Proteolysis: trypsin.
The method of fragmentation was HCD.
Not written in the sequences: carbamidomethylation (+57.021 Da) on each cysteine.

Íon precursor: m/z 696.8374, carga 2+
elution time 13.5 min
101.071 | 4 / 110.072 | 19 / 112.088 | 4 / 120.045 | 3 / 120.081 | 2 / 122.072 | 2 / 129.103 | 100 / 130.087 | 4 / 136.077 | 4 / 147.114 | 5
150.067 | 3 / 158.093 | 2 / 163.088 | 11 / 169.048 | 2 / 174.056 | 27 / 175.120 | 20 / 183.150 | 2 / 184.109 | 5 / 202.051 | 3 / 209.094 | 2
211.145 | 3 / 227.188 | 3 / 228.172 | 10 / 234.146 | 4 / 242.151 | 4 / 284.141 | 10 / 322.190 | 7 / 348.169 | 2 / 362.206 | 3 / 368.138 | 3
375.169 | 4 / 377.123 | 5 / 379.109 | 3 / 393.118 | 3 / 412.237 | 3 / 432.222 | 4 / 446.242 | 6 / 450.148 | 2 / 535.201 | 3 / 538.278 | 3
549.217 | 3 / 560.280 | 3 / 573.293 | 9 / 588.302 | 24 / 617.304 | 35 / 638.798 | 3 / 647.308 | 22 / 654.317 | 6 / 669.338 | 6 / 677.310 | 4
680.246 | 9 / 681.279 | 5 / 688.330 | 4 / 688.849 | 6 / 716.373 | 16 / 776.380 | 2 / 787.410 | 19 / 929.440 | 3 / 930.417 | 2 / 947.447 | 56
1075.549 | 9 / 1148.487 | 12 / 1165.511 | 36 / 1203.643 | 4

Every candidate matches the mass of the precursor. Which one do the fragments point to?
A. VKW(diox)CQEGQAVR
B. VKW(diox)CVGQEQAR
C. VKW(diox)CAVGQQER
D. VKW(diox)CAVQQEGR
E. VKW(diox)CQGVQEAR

Choice C, VKW(diox)CAVGQQER.

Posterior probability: 90%
Fragment matches: Q immonium = 101.071; R-NH3 immonium = 112.088; y1-NH3 = 158.093; y1 = 175.120; b2-NH3 = 211.145; b2 = 228.172; internal W(diox)C = 379.109; y3 = 432.222; b3 = 446.242; internal W(diox)CA = 450.148; internal W(diox)CAV = 549.217; y4 = 560.280; y5 = 617.304; y10-NH3^2 = 638.798; y10^2 = 647.308; b5 = 677.310; p-NH3^2 = 688.330; y6 = 716.373; b6 = 776.380; y7 = 787.410; y8-NH3 = 930.417; y8 = 947.447; y9-NH3 = 1148.487; y9 = 1165.511